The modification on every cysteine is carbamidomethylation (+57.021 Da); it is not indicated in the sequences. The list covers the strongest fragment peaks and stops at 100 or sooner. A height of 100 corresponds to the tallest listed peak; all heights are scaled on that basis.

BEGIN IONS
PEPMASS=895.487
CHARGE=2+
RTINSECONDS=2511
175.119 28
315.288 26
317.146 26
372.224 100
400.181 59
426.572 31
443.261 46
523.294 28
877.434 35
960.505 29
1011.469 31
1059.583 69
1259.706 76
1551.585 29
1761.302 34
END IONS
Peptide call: SSAATISLVQFIEAPQK, fairly confident, 90%
Formula: C80H132N20O26 | Monoisotopic mass: 1788.9622 Da | Intensity explained: 63% | Measured neutral mass: 1788.959 Da
Assignments: {"b_4": 317.146, "y_3": 372.224, "b_5-H2O": 400.181, "y_4": 443.261, "y_8": 960.505, "y_9": 1059.583, "y_11": 1259.706}

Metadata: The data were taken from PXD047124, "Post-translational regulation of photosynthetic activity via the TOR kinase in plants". The sample was taken from Nicotiana benthamiana. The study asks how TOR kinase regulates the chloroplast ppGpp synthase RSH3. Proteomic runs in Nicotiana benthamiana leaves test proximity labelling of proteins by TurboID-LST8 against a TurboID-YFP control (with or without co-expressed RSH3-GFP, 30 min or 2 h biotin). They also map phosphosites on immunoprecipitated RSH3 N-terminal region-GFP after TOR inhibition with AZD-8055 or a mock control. Recorded for this sample: material: leaf; treatment: biotin labelling; extract: streptavidin enrichment of biotinylated proteins. Proteolysis: trypsin. How were the spectra acquired? On Q Exactive, using HCD.